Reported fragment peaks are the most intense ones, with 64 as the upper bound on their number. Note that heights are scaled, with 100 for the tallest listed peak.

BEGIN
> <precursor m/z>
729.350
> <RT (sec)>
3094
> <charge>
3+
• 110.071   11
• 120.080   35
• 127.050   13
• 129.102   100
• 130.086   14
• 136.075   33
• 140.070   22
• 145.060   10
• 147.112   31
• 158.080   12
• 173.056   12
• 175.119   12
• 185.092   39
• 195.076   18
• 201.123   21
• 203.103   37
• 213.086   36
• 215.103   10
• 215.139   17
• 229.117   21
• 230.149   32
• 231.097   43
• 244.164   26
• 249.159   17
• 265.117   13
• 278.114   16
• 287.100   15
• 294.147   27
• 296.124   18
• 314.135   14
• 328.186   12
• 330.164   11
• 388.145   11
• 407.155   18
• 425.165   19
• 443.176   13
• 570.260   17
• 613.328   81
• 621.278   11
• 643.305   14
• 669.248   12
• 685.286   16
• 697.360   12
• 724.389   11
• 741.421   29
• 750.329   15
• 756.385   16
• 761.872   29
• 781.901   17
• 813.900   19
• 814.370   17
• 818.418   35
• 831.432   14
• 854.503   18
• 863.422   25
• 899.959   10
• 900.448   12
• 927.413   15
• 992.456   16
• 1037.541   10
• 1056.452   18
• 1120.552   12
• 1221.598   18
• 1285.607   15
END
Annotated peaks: 147.112 = y1; 294.147 = y2; 570.260 = y4; 685.286 = y5; 927.413 = y7; 1056.452 = y8; 1285.607 = y10; 643.305 = y10^2+; 756.385 = y12^2+; 813.900 = y13^2+; 863.422 = y14^2+; 231.097 = b2; 129.102 = y1-18; 130.086 = y1-17; 230.149 = y2-64; 750.329 = y6-64; 992.456 = y8-64; 1120.552 = y9-64; 1221.598 = y10-64; 724.389 = y12-64^2+; 781.901 = y13-64^2+; 831.432 = y14-64^2+; 213.086 = b2-18; 314.135 = b3-18; 443.176 = b4-18; 203.103 = a2; 328.186 = int VDL; 330.164 = int TEV; 120.080 = imm F
Match: ETTEVDLLTKELEDFEM[Oxidation]K - 99%
Chemical formula: C94H152N20O37S
Theoretical neutral mass: 2185.0348 Da
Cleavages seen: 11 of 17
Species: Homo sapiens

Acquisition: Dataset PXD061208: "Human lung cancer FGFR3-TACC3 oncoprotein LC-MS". This sample is of Homo sapiens origin. The study looks for interaction partners that may mediate oncogenesis driven by the FGFR3-TACC3 fusion in lung cancer. FLAG immunoprecipitates from A549 cells expressing FGFR3 or one of two FGFR3-TACC3 fusion variants (FTS, FTL) were analysed by label-free quantitative proteomics. Sample details: strain: A549; material: cell lysate immunoprecipitate; genotype: FGFR3 overexpression; extract: anti-FLAG immunoprecipitation. Cleavage enzyme: trypsin. The spectra come from Orbitrap Exploris 480, and fragmentation was by HCD.